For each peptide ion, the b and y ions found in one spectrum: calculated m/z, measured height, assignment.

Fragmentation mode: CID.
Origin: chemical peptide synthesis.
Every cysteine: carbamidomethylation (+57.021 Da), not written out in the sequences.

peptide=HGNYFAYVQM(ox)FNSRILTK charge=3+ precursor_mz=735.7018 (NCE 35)
248.160 8 y2
427.185 4 b7²⁺
472.194 8 b4
476.719 4 b8²⁺
614.266 12 b10²⁺
619.262 12 b5
627.337 4 y10²⁺
676.871 8 y11²⁺
690.299 20 b6
717.462 16 y6
758.403 8 y12²⁺
793.922 12 y13²⁺
831.505 8 y7
853.363 24 b7
866.388 12 b14²⁺
867.456 24 y14²⁺
922.930 8 b15²⁺
948.987 48 y15²⁺
952.431 16 b8
978.573 12 y8
979.473 48 b16²⁺
1006.009 68 y16²⁺
1029.996 24 b17²⁺
1034.520 100 y17²⁺
1080.490 4 b9
1125.609 8 y9
1253.667 4 y10

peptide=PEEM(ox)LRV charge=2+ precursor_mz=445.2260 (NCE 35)
227.103 47 b2
274.187 9 y2
332.178 2 y5²⁺
356.145 34 b3
386.687 49 b6²⁺
387.271 23 y3
503.181 6 b4
534.307 19 y4
616.265 4 b5
663.349 100 y5
772.366 2 b6
792.392 34 y6

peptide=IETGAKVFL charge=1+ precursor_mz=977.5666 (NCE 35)
472.240 14 b5
506.334 8 y4
577.371 2 y5
600.335 18 b6
634.392 3 y6
699.404 100 b7
735.440 21 y7
846.472 53 b8
864.483 3 y8

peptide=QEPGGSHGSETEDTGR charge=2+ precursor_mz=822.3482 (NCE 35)
333.188 24 y3
412.183 2 b4
447.694 1 y8²⁺
448.215 7 y4
544.734 5 y10²⁺
577.258 1 y5
588.250 1 y11²⁺
598.744 2 b12²⁺
678.305 6 y6
693.798 100 y14²⁺
758.319 2 y15²⁺
807.348 3 y7
894.380 3 y8
951.401 16 y9
966.391 14 b10
1067.439 20 b11
1088.460 7 y10
1175.492 1 y11
1196.481 6 b12
1232.514 2 y12
1311.508 5 b13
1386.588 8 y14

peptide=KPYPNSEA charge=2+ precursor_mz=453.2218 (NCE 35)
219.098 3 y2
226.155 47 b2
300.661 2 b5²⁺
306.130 9 y3
344.177 4 b6²⁺
389.218 40 b3
408.698 100 b7²⁺
486.271 3 b4
517.225 26 y5
600.314 18 b5
680.289 38 y6
687.346 17 b6
816.389 46 b7

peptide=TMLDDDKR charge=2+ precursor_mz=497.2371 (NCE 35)
175.119 8 y1
233.095 29 b2
303.214 82 y2
346.180 7 b3
381.193 65 y6²⁺
418.241 6 y3
446.713 23 y7²⁺
461.206 9 b4
533.268 15 y4
576.233 3 b5
648.295 46 y5
691.260 39 b6
761.379 100 y6
819.355 1 b7
892.419 1 y7

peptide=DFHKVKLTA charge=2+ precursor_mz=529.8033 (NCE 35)
191.103 10 y2
216.644 1 y4²⁺
263.103 2 b2
266.179 5 y5²⁺
304.187 7 y3
330.226 1 y6²⁺
378.214 3 b6²⁺
398.756 100 y7²⁺
400.162 26 b3
432.282 14 y4
434.756 10 b7²⁺
472.290 70 y8²⁺
485.279 68 b8²⁺
531.350 2 y5
627.325 16 b5
659.445 45 y6
755.420 8 b6
796.504 11 y7
868.504 14 b7
969.552 1 b8